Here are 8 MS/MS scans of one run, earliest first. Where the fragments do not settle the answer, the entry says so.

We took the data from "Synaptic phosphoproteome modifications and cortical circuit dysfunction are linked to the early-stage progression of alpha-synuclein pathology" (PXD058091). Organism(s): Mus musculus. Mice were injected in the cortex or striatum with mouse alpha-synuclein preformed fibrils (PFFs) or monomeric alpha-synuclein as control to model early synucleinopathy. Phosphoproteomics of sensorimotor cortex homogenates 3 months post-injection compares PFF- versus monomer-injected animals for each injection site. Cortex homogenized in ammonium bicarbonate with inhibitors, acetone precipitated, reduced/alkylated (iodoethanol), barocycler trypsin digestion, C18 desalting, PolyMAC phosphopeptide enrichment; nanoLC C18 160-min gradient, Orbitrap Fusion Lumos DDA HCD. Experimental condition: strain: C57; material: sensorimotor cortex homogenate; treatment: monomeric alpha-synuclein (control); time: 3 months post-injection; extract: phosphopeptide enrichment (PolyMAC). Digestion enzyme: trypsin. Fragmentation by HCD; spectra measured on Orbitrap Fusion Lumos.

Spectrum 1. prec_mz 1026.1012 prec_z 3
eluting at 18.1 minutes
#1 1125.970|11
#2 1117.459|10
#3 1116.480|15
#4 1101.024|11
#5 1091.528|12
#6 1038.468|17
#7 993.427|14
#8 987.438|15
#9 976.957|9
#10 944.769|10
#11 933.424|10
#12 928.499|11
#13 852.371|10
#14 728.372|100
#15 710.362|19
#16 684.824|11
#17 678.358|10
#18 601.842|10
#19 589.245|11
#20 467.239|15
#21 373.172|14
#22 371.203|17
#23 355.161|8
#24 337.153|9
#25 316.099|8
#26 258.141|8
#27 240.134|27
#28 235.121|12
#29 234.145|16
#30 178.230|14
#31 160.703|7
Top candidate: EKDTDSTGSPDRDGMQPS[Phospho]PHEPPYHSK isolated at M+1 (confidence 0.55); EKDTDSTGS[Phospho]PDRDGMQPSPHEPPYHSK isolated at M+1 (confidence 0.15); EKDTDS[Phospho]TGSPDRDGMQPSPHEPPYHSK isolated at M+1 (confidence 0.10)
Localization is not certain.
Explained peaks (best match):
#1 1125.970|11 [unassigned]
#2 1117.459|10 [unassigned]
#3 1116.480|15 [unassigned]
#4 1101.024|11 [unassigned]
#5 1091.528|12 [y9]
#6 1038.468|17 [unassigned]
#7 993.427|14 [unassigned]
#8 987.438|15 [unassigned]
#9 976.957|9 [unassigned]
#10 944.769|10 [unassigned]
#11 933.424|10 [unassigned]
#12 928.499|11 [unassigned]
#13 852.371|10 [unassigned]
#14 728.372|100 [y6]
#15 710.362|19 [y6-H2O]
#16 684.824|11 [unassigned]
#17 678.358|10 [unassigned]
#18 601.842|10 [unassigned]
#19 589.245|11 [b5]
#20 467.239|15 [unassigned]
#21 373.172|14 [b3]
#22 371.203|17 [y3]
#23 355.161|8 [b3-H2O]
#24 337.153|9 [unassigned]
#25 316.099|8 [unassigned]
#26 258.141|8 [b2]
#27 240.134|27 [b2-H2O]
#28 235.121|12 [internal PH]
#29 234.145|16 [y2]
#30 178.230|14 [unassigned]
#31 160.703|7 [unassigned]

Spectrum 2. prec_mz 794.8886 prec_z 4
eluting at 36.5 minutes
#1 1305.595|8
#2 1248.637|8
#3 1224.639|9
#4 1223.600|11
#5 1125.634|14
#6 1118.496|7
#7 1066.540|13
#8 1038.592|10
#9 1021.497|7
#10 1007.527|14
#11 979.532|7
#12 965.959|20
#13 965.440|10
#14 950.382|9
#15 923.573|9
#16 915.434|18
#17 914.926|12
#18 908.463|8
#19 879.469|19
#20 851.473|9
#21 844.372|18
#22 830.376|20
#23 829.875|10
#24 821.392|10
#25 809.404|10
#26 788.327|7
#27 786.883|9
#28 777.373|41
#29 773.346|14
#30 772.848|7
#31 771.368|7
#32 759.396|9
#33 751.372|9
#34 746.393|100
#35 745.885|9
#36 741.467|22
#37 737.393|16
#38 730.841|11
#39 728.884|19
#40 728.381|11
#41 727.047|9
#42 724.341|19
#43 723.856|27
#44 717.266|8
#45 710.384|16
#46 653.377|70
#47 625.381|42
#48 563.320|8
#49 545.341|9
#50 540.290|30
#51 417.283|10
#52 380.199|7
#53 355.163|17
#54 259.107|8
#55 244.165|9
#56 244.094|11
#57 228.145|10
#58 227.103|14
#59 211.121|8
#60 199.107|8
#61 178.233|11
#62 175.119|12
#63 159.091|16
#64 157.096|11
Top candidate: ARPSQLPEQSSSAQQN[Deamidated]GSVSDIS[Phospho]PVQAAKK (confidence 0.75); ARPSQLPEQSSSAQQNGSVSDIS[Phospho]PVQAAKK isolated at M+1 (confidence 0.10)
Deamidation and a 13C precursor both add about 1 Da.
Explained peaks (best match):
#1 1305.595|8 [unassigned]
#2 1248.637|8 [unassigned]
#3 1224.639|9 [unassigned]
#4 1223.600|11 [y11]
#5 1125.634|14 [y11-H3PO4]
#6 1118.496|7 [unassigned]
#7 1066.540|13 [unassigned]
#8 1038.592|10 [y10-H3PO4]
#9 1021.497|7 [unassigned]
#10 1007.527|14 [b9]
#11 979.532|7 [a9]
#12 965.959|20 [unassigned]
#13 965.440|10 [unassigned]
#14 950.382|9 [unassigned]
#15 923.573|9 [y9-H3PO4]
#16 915.434|18 [unassigned]
#17 914.926|12 [unassigned]
#18 908.463|8 [y8]
#19 879.469|19 [b8]
#20 851.473|9 [a8]
#21 844.372|18 [unassigned]
#22 830.376|20 [unassigned]
#23 829.875|10 [unassigned]
#24 821.392|10 [unassigned]
#25 809.404|10 [unassigned]
#26 788.327|7 [unassigned]
#27 786.883|9 [unassigned]
#28 777.373|41 [unassigned]
#29 773.346|14 [unassigned]
#30 772.848|7 [unassigned]
#31 771.368|7 [unassigned]
#32 759.396|9 [unassigned]
#33 751.372|9 [unassigned]
#34 746.393|100 [unassigned]
#35 745.885|9 [unassigned]
#36 741.467|22 [y7]
#37 737.393|16 [unassigned]
#38 730.841|11 [unassigned]
#39 728.884|19 [unassigned]
#40 728.381|11 [unassigned]
#41 727.047|9 [unassigned]
#42 724.341|19 [unassigned]
#43 723.856|27 [unassigned]
#44 717.266|8 [unassigned]
#45 710.384|16 [unassigned]
#46 653.377|70 [b6]
#47 625.381|42 [a6]
#48 563.320|8 [y11-H3PO4++]
#49 545.341|9 [y5]
#50 540.290|30 [b5]
#51 417.283|10 [y4]
#52 380.199|7 [unassigned]
#53 355.163|17 [internal PEQ]
#54 259.107|8 [unassigned]
#55 244.165|9 [unassigned]
#56 244.094|11 [unassigned]
#57 228.145|10 [b2]
#58 227.103|14 [unassigned]
#59 211.121|8 [b2-NH3]
#60 199.107|8 [unassigned]
#61 178.233|11 [unassigned]
#62 175.119|12 [unassigned]
#63 159.091|16 [unassigned]
#64 157.096|11 [unassigned]

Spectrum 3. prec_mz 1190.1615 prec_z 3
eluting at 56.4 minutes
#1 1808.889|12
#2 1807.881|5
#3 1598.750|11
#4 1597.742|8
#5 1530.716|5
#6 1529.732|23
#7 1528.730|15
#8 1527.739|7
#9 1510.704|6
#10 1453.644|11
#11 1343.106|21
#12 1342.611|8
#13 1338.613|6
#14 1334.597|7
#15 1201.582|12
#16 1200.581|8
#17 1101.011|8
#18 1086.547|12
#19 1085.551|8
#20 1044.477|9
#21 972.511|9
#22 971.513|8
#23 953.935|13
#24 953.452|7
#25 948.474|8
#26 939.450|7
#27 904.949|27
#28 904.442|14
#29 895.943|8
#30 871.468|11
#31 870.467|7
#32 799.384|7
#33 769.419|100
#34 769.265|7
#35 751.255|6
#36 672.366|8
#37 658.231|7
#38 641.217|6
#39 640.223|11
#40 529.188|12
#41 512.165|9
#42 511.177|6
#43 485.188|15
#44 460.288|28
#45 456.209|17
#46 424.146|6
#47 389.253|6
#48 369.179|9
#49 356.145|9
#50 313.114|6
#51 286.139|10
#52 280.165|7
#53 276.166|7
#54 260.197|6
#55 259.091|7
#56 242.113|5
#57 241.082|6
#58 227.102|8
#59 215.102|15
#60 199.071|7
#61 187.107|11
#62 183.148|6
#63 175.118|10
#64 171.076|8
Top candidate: ES[Phospho]ESDQEPEEEIGMTSEKNDETESTETSVLK isolated at M+1 (confidence 0.10); ESES[Phospho]DQEPEEEIGMTSEKNDETESTETSVLK isolated at M+1 (confidence 0.10); ESESDQEPEEEIGMTS[Phospho]EKNDETESTETSVLK isolated at M+1 (confidence 0.10); ESESDQEPEEEIGMT[Phospho]SEKNDETESTETSVLK isolated at M+1 (confidence 0.05)
Localization is not certain.
Explained peaks (best match):
#1 1808.889|12 [unassigned]
#2 1807.881|5 [unassigned]
#3 1598.750|11 [unassigned]
#4 1597.742|8 [unassigned]
#5 1530.716|5 [unassigned]
#6 1529.732|23 [unassigned]
#7 1528.730|15 [unassigned]
#8 1527.739|7 [unassigned]
#9 1510.704|6 [unassigned]
#10 1453.644|11 [unassigned]
#11 1343.106|21 [unassigned]
#12 1342.611|8 [unassigned]
#13 1338.613|6 [y12]
#14 1334.597|7 [unassigned]
#15 1201.582|12 [unassigned]
#16 1200.581|8 [unassigned]
#17 1101.011|8 [unassigned]
#18 1086.547|12 [unassigned]
#19 1085.551|8 [unassigned]
#20 1044.477|9 [unassigned]
#21 972.511|9 [unassigned]
#22 971.513|8 [unassigned]
#23 953.935|13 [unassigned]
#24 953.452|7 [unassigned]
#25 948.474|8 [unassigned]
#26 939.450|7 [unassigned]
#27 904.949|27 [unassigned]
#28 904.442|14 [unassigned]
#29 895.943|8 [unassigned]
#30 871.468|11 [unassigned]
#31 870.467|7 [unassigned]
#32 799.384|7 [unassigned]
#33 769.419|100 [unassigned]
#34 769.265|7 [unassigned]
#35 751.255|6 [unassigned]
#36 672.366|8 [unassigned]
#37 658.231|7 [b6-H3PO4]
#38 641.217|6 [unassigned]
#39 640.223|11 [unassigned]
#40 529.188|12 [unassigned]
#41 512.165|9 [unassigned]
#42 511.177|6 [unassigned]
#43 485.188|15 [unassigned]
#44 460.288|28 [unassigned]
#45 456.209|17 [unassigned]
#46 424.146|6 [unassigned]
#47 389.253|6 [unassigned]
#48 369.179|9 [unassigned]
#49 356.145|9 [unassigned]
#50 313.114|6 [unassigned]
#51 286.139|10 [unassigned]
#52 280.165|7 [unassigned]
#53 276.166|7 [unassigned]
#54 260.197|6 [y2]
#55 259.091|7 [unassigned]
#56 242.113|5 [unassigned]
#57 241.082|6 [unassigned]
#58 227.102|8 [unassigned]
#59 215.102|15 [unassigned]
#60 199.071|7 [b2-H3PO4]
#61 187.107|11 [unassigned]
#62 183.148|6 [unassigned]
#63 175.118|10 [unassigned]
#64 171.076|8 [unassigned]

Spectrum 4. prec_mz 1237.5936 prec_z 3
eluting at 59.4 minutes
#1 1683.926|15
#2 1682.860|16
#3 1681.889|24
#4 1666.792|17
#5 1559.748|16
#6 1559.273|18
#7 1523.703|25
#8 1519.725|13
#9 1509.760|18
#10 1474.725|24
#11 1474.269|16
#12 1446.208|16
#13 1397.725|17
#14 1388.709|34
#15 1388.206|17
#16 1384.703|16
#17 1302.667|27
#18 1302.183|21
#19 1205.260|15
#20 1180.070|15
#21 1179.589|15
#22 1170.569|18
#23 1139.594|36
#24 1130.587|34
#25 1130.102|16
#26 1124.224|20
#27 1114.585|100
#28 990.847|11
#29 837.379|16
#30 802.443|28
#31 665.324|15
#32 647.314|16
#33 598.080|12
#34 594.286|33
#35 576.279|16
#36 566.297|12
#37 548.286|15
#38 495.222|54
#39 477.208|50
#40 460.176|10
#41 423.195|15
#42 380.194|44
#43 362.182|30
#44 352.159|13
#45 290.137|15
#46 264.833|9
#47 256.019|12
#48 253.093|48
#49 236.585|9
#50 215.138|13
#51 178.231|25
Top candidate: EIHDVAGDGDSLGSPGPTRS[Phospho]PSLGNVPNTPASTISAR isolated at M+1 (confidence 0.70); EIHDVAGDGDSLGSPGPT[Phospho]RSPSLGNVPNTPASTISAR isolated at M+1 (confidence 0.10)
Localization is not certain.
Explained peaks (best match):
#1 1683.926|15 [unassigned]
#2 1682.860|16 [unassigned]
#3 1681.889|24 [y17]
#4 1666.792|17 [unassigned]
#5 1559.748|16 [unassigned]
#6 1559.273|18 [y33-H3PO4++]
#7 1523.703|25 [unassigned]
#8 1519.725|13 [unassigned]
#9 1509.760|18 [y32-H3PO4++]
#10 1474.725|24 [unassigned]
#11 1474.269|16 [unassigned]
#12 1446.208|16 [unassigned]
#13 1397.725|17 [unassigned]
#14 1388.709|34 [y29-H3PO4++ iso1]
#15 1388.206|17 [y29-H3PO4++]
#16 1384.703|16 [y14]
#17 1302.667|27 [unassigned]
#18 1302.183|21 [y27-H3PO4++]
#19 1205.260|15 [unassigned]
#20 1180.070|15 [unassigned]
#21 1179.589|15 [unassigned]
#22 1170.569|18 [y23-NH3++]
#23 1139.594|36 [unassigned]
#24 1130.587|34 [unassigned]
#25 1130.102|16 [y23-H3PO4++]
#26 1124.224|20 [unassigned]
#27 1114.585|100 [y11]
#28 990.847|11 [unassigned]
#29 837.379|16 [b8]
#30 802.443|28 [y8]
#31 665.324|15 [b6]
#32 647.314|16 [b6-H2O]
#33 598.080|12 [unassigned]
#34 594.286|33 [b5]
#35 576.279|16 [b5-H2O]
#36 566.297|12 [a5]
#37 548.286|15 [unassigned]
#38 495.222|54 [b4]
#39 477.208|50 [b4-H2O]
#40 460.176|10 [unassigned]
#41 423.195|15 [unassigned]
#42 380.194|44 [b3]
#43 362.182|30 [b3-H2O]
#44 352.159|13 [internal HDV]
#45 290.137|15 [unassigned]
#46 264.833|9 [unassigned]
#47 256.019|12 [unassigned]
#48 253.093|48 [internal HD]
#49 236.585|9 [unassigned]
#50 215.138|13 [a2]
#51 178.231|25 [unassigned]

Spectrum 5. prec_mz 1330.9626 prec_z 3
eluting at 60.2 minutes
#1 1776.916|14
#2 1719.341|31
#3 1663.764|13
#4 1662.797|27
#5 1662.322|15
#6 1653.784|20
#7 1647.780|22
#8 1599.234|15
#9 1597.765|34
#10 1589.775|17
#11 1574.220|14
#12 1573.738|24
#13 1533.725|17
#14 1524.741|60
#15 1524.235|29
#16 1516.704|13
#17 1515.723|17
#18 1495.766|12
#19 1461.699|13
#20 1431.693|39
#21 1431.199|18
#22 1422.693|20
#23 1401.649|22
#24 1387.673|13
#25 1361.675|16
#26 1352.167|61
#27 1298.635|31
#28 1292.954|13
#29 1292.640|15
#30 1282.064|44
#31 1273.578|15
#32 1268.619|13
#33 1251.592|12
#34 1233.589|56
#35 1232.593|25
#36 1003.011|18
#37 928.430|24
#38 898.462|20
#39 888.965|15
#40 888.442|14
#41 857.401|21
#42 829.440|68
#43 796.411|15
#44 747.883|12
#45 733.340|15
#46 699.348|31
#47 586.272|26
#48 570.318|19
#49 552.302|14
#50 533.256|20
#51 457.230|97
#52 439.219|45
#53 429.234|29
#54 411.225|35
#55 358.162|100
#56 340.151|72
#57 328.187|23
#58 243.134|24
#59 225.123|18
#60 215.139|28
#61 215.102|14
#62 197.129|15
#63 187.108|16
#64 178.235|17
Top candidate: EIDVLEFGESAPAASKEN[Deamidated]SAAPS[Phospho]PGRPQSASPAKEEQK (confidence 0.90)
Mods: deamidation on N18 and phosphorylation on S23
Matched intensity: 61%
Protein match: Paralemmin-1 (Palm, Q9Z0P4)
Explained peaks:
#1 1776.916|14 [unassigned]
#2 1719.341|31 [unassigned]
#3 1663.764|13 [unassigned]
#4 1662.797|27 [unassigned]
#5 1662.322|15 [unassigned]
#6 1653.784|20 [unassigned]
#7 1647.780|22 [unassigned]
#8 1599.234|15 [unassigned]
#9 1597.765|34 [y32-H3PO4++]
#10 1589.775|17 [unassigned]
#11 1574.220|14 [unassigned]
#12 1573.738|24 [unassigned]
#13 1533.725|17 [unassigned]
#14 1524.741|60 [y31-H3PO4++ iso1]
#15 1524.235|29 [y31-H3PO4++]
#16 1516.704|13 [b15]
#17 1515.723|17 [unassigned]
#18 1495.766|12 [y14-NH3]
#19 1461.699|13 [unassigned]
#20 1431.693|39 [y29-H3PO4++ iso1]
#21 1431.199|18 [y29-H3PO4++]
#22 1422.693|20 [unassigned]
#23 1401.649|22 [unassigned]
#24 1387.673|13 [y28-H3PO4++]
#25 1361.675|16 [unassigned]
#26 1352.167|61 [y27-H3PO4++]
#27 1298.635|31 [unassigned]
#28 1292.954|13 [unassigned]
#29 1292.640|15 [unassigned]
#30 1282.064|44 [unassigned]
#31 1273.578|15 [unassigned]
#32 1268.619|13 [unassigned]
#33 1251.592|12 [unassigned]
#34 1233.589|56 [unassigned]
#35 1232.593|25 [y24-H3PO4++]
#36 1003.011|18 [y20-H3PO4++]
#37 928.430|24 [y17-H2O++]
#38 898.462|20 [y8-H2O]
#39 888.965|15 [unassigned]
#40 888.442|14 [y17-H3PO4++]
#41 857.401|21 [unassigned]
#42 829.440|68 [y7]
#43 796.411|15 [y15-H2O++]
#44 747.883|12 [y14-H2O++]
#45 733.340|15 [unassigned]
#46 699.348|31 [b6]
#47 586.272|26 [unassigned]
#48 570.318|19 [b5]
#49 552.302|14 [b5-H2O]
#50 533.256|20 [y4]
#51 457.230|97 [b4]
#52 439.219|45 [b4-H2O]
#53 429.234|29 [a4]
#54 411.225|35 [unassigned]
#55 358.162|100 [b3]
#56 340.151|72 [b3-H2O]
#57 328.187|23 [internal IDV]
#58 243.134|24 [b2]
#59 225.123|18 [b2-H2O]
#60 215.139|28 [a2]
#61 215.102|14 [internal DV]
#62 197.129|15 [unassigned]
#63 187.108|16 [internal DV-CO]
#64 178.235|17 [unassigned]

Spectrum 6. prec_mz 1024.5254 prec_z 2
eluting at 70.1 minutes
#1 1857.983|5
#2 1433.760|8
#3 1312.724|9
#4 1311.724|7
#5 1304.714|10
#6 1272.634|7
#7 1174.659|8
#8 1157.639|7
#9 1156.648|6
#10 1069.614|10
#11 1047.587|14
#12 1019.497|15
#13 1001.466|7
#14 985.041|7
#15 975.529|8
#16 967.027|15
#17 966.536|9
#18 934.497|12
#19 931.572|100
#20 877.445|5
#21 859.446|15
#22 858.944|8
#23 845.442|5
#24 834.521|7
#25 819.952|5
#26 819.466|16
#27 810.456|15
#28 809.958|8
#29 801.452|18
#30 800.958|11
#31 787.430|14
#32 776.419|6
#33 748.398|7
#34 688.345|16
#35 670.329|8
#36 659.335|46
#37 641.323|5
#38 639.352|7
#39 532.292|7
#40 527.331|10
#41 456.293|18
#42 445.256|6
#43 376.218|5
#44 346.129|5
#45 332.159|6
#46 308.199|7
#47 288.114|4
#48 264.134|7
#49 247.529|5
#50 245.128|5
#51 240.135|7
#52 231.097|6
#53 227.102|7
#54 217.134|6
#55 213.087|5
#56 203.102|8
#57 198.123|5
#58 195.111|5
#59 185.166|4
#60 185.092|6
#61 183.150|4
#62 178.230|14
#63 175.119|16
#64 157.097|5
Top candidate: PFSPPIHSSS[Phospho]PPPIAPLAR (confidence 0.75); PFSPPIHS[Phospho]SSPPPIAPLAR (confidence 0.15)
Localization is not certain.
Protein match: SH3-containing GRB2-like protein 3-interacting protein 1 (Sgip1, Q8VD37)
Explained peaks (best match):
#1 1857.983|5 [unassigned]
#2 1433.760|8 [unassigned]
#3 1312.724|9 [y13-H3PO4 iso1]
#4 1311.724|7 [y13-H3PO4]
#5 1304.714|10 [unassigned]
#6 1272.634|7 [y12]
#7 1174.659|8 [y12-H3PO4]
#8 1157.639|7 [unassigned]
#9 1156.648|6 [unassigned]
#10 1069.614|10 [unassigned]
#11 1047.587|14 [unassigned]
#12 1019.497|15 [b10-H3PO4]
#13 1001.466|7 [unassigned]
#14 985.041|7 [unassigned]
#15 975.529|8 [precursor-H3PO4++]
#16 967.027|15 [unassigned]
#17 966.536|9 [unassigned]
#18 934.497|12 [unassigned]
#19 931.572|100 [y9]
#20 877.445|5 [unassigned]
#21 859.446|15 [y16++ iso1]
#22 858.944|8 [y16++]
#23 845.442|5 [unassigned]
#24 834.521|7 [y8]
#25 819.952|5 [unassigned]
#26 819.466|16 [unassigned]
#27 810.456|15 [unassigned]
#28 809.958|8 [y16-H3PO4++]
#29 801.452|18 [unassigned]
#30 800.958|11 [unassigned]
#31 787.430|14 [unassigned]
#32 776.419|6 [unassigned]
#33 748.398|7 [unassigned]
#34 688.345|16 [unassigned]
#35 670.329|8 [unassigned]
#36 659.335|46 [unassigned]
#37 641.323|5 [unassigned]
#38 639.352|7 [b6]
#39 532.292|7 [internal PPIHS]
#40 527.331|10 [y5]
#41 456.293|18 [y4]
#42 445.256|6 [internal PPIH]
#43 376.218|5 [unassigned]
#44 346.129|5 [unassigned]
#45 332.159|6 [b3]
#46 308.199|7 [internal PPI]
#47 288.114|4 [unassigned]
#48 264.134|7 [unassigned]
#49 247.529|5 [unassigned]
#50 245.128|5 [b2]
#51 240.135|7 [unassigned]
#52 231.097|6 [unassigned]
#53 227.102|7 [unassigned]
#54 217.134|6 [a2]
#55 213.087|5 [unassigned]
#56 203.102|8 [unassigned]
#57 198.123|5 [unassigned]
#58 195.111|5 [unassigned]
#59 185.166|4 [unassigned]
#60 185.092|6 [unassigned]
#61 183.150|4 [unassigned]
#62 178.230|14 [unassigned]
#63 175.119|16 [y1]
#64 157.097|5 [unassigned]

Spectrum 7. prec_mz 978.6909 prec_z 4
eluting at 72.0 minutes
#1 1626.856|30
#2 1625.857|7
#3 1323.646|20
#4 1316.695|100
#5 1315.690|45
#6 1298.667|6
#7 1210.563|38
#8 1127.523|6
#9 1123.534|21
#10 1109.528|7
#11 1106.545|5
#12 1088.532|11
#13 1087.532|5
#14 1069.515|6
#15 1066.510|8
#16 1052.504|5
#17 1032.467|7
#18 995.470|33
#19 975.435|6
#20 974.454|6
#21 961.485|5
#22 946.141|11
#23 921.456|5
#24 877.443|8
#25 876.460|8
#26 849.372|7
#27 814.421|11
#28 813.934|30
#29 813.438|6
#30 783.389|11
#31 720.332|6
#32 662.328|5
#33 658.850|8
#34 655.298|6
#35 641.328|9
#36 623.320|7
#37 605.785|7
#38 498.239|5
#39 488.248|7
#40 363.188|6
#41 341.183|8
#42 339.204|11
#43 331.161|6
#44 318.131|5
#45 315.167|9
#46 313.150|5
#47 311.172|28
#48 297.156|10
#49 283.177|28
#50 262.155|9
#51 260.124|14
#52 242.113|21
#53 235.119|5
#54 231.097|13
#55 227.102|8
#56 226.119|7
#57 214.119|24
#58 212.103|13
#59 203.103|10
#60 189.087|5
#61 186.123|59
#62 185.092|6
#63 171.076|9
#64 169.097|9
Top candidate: NVTESSSFSGGDNPHVLYS[Phospho]PEFRISGAPDKYESEK isolated at M+1 (confidence 0.45); NVTESSSFSGGDNPHVLY[Phospho]SPEFRISGAPDKYESEK isolated at M+1 (confidence 0.15); NVTESS[Phospho]SFSGGDNPHVLYSPEFRISGAPDKYESEK isolated at M+1 (confidence 0.05); NVTESSS[Phospho]FSGGDNPHVLYSPEFRISGAPDKYESEK isolated at M+1 (confidence 0.05)
Localization is not certain.
Explained peaks (best match):
#1 1626.856|30 [unassigned]
#2 1625.857|7 [unassigned]
#3 1323.646|20 [y12]
#4 1316.695|100 [unassigned]
#5 1315.690|45 [unassigned]
#6 1298.667|6 [unassigned]
#7 1210.563|38 [y11]
#8 1127.523|6 [y30+++]
#9 1123.534|21 [y10]
#10 1109.528|7 [unassigned]
#11 1106.545|5 [unassigned]
#12 1088.532|11 [unassigned]
#13 1087.532|5 [unassigned]
#14 1069.515|6 [unassigned]
#15 1066.510|8 [y9]
#16 1052.504|5 [unassigned]
#17 1032.467|7 [unassigned]
#18 995.470|33 [y8]
#19 975.435|6 [unassigned]
#20 974.454|6 [unassigned]
#21 961.485|5 [unassigned]
#22 946.141|11 [unassigned]
#23 921.456|5 [unassigned]
#24 877.443|8 [unassigned]
#25 876.460|8 [unassigned]
#26 849.372|7 [unassigned]
#27 814.421|11 [unassigned]
#28 813.934|30 [unassigned]
#29 813.438|6 [unassigned]
#30 783.389|11 [y6]
#31 720.332|6 [unassigned]
#32 662.328|5 [y12++]
#33 658.850|8 [unassigned]
#34 655.298|6 [y5]
#35 641.328|9 [unassigned]
#36 623.320|7 [unassigned]
#37 605.785|7 [y11++]
#38 498.239|5 [y8++]
#39 488.248|7 [unassigned]
#40 363.188|6 [y3]
#41 341.183|8 [internal PDK]
#42 339.204|11 [unassigned]
#43 331.161|6 [unassigned]
#44 318.131|5 [internal TES]
#45 315.167|9 [b3]
#46 313.150|5 [internal SGAP]
#47 311.172|28 [unassigned]
#48 297.156|10 [b3-H2O]
#49 283.177|28 [unassigned]
#50 262.155|9 [unassigned]
#51 260.124|14 [unassigned]
#52 242.113|21 [unassigned]
#53 235.119|5 [unassigned]
#54 231.097|13 [unassigned]
#55 227.102|8 [unassigned]
#56 226.119|7 [internal GAP]
#57 214.119|24 [b2]
#58 212.103|13 [unassigned]
#59 203.103|10 [unassigned]
#60 189.087|5 [unassigned]
#61 186.123|59 [a2]
#62 185.092|6 [unassigned]
#63 171.076|9 [unassigned]
#64 169.097|9 [unassigned]

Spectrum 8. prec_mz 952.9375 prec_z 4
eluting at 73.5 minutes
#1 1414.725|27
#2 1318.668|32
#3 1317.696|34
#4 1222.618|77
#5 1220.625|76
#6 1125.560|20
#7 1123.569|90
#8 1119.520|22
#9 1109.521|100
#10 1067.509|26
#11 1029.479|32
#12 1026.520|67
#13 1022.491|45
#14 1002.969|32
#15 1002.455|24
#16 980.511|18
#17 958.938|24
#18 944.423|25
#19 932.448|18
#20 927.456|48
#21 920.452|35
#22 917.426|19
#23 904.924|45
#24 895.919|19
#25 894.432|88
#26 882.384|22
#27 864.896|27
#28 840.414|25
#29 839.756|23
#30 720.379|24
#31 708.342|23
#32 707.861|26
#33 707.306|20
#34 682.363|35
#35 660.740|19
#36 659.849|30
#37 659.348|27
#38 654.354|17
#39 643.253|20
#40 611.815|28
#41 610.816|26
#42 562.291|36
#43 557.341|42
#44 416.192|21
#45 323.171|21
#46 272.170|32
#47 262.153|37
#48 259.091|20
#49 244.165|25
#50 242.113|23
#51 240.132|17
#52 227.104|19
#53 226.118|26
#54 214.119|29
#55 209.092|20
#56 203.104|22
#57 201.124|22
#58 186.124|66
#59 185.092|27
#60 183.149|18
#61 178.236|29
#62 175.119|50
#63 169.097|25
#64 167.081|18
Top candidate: no reliable match